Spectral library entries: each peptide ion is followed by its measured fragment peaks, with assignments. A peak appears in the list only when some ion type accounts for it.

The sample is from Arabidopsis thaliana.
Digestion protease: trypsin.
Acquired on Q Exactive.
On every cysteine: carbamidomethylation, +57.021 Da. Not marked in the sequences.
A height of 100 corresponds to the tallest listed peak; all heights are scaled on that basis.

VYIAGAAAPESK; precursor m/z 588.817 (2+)
Mz 84.081 Int 12.0 <imm. K-NH3>;
Mz 86.097 Int 62.9 <imm. L/I>;
Mz 129.102 Int 35.4 <y1-H2O>;
Mz 130.086 Int 8.9 <y1-NH3>;
Mz 136.075 Int 58.1 <imm. Y>;
Mz 147.112 Int 15.7 <y1>;
Mz 234.144 Int 15.3 <y2>;
Mz 235.143 Int 89.8 <a2>;
Mz 240.132 Int 9.9 <int(AAP)>;
Mz 263.138 Int 100.0 <b2>;
Mz 271.140 Int 8.3 <int(AGAA)>;
Mz 376.222 Int 21.0 <b3>;
Mz 460.239 Int 75.6 <y4>;
Mz 531.275 Int 19.6 <y5>;
Mz 602.310 Int 18.6 <y6>;
Mz 673.349 Int 10.0 <y7>;
Mz 730.370 Int 53.5 <y8>;
Mz 801.409 Int 54.7 <y9>;
Mz 914.487 Int 28.1 <y10>
Confidence: very high

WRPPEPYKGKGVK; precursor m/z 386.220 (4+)
Mz 129.102 Int 100.0 <y1-H2O>;
Mz 130.086 Int 29.6 <y1-NH3>;
Mz 147.113 Int 28.1 <y1>;
Mz 159.091 Int 31.7 <imm. W>;
Mz 326.159 Int 35.8 <b2-NH3>;
Mz 343.186 Int 38.4 <b2>;
Mz 438.766 Int 38.3 <y8 2+>;
Mz 440.237 Int 25.5 <b3>;
Mz 480.253 Int 39.7 <int(RPPE)>;
Mz 488.316 Int 37.3 <y5>;
Mz 616.411 Int 32.8 <y6>;
Mz 779.476 Int 23.7 <y7>
Confidence: very high

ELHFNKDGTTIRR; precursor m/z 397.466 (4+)
Mz 110.071 Int 84.1 <imm. H>;
Mz 120.081 Int 37.0 <imm. F>;
Mz 175.119 Int 30.0 <y1>;
Mz 215.139 Int 31.9 <a2>;
Mz 285.133 Int 11.9 <int(HF)>;
Mz 352.213 Int 100.0 <y6 2+>;
Mz 362.181 Int 42.6 <b3-H2O>;
Mz 392.962 Int 26.0 <parent-H2O 4+>;
Mz 393.212 Int 15.2 <parent-NH3 4+>;
Mz 403.220 Int 14.7 <y10 3+>;
Mz 409.726 Int 75.6 <y7 2+>;
Mz 448.908 Int 20.4 <y11 3+>;
Mz 473.774 Int 16.9 <y8 2+>;
Mz 509.251 Int 11.3 <b4-H2O>;
Mz 530.796 Int 15.4 <y9 2+>;
Mz 604.331 Int 13.7 <y10 2+>
Confidence: very high

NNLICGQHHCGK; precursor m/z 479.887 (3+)
Mz 101.071 Int 9.2 <imm. Q>;
Mz 110.071 Int 18.7 <imm. H>;
Mz 129.102 Int 58.5 <y1-H2O>;
Mz 133.043 Int 15.4 <imm. C(cam)>;
Mz 147.113 Int 12.7 <y1>;
Mz 201.097 Int 9.1 <a2>;
Mz 204.134 Int 16.1 <y2>;
Mz 212.066 Int 28.9 <b2-NH3>;
Mz 229.092 Int 51.8 <b2>;
Mz 342.178 Int 10.1 <b3>;
Mz 346.115 Int 9.5 <int(CGQ)>;
Mz 364.164 Int 32.9 <y3>;
Mz 412.184 Int 15.0 <y7 2+>;
Mz 483.685 Int 29.6 <y8-NH3 2+>;
Mz 492.199 Int 100.0 <y8 2+>;
Mz 501.223 Int 22.1 <y4>;
Mz 548.744 Int 67.3 <y9 2+>;
Mz 605.283 Int 17.8 <y10 2+>;
Mz 638.278 Int 12.6 <y5>;
Mz 823.355 Int 22.5 <y7>;
Mz 983.384 Int 22.8 <y8>
Confidence: very high

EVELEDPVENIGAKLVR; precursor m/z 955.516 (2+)
Mz 175.118 Int 29.7 <y1>;
Mz 201.123 Int 19.2 <a2>;
Mz 211.106 Int 14.4 <b2-H2O>;
Mz 229.118 Int 23.8 <b2>;
Mz 243.132 Int 18.0 <int(EL)>;
Mz 340.149 Int 21.2 <b3-H2O>;
Mz 358.159 Int 56.6 <b3>;
Mz 387.270 Int 9.4 <y3>;
Mz 453.232 Int 12.8 <b4-H2O>;
Mz 471.243 Int 8.1 <b4>;
Mz 487.201 Int 10.3 <int(ELED)>;
Mz 598.361 Int 23.6 <y11 2+>;
Mz 643.421 Int 23.5 <y6>;
Mz 655.872 Int 13.5 <y12 2+>;
Mz 715.309 Int 12.3 <b6>;
Mz 756.505 Int 9.7 <y7>;
Mz 870.547 Int 19.9 <y8>;
Mz 946.500 Int 11.9 <parent-H2O 2+>;
Mz 999.591 Int 13.7 <y9>;
Mz 1098.661 Int 7.1 <y10>;
Mz 1195.710 Int 100.0 <y11>;
Mz 1310.740 Int 48.4 <y12>;
Mz 1439.775 Int 26.2 <y13>;
Mz 1552.852 Int 10.5 <y14>
Confidence: very high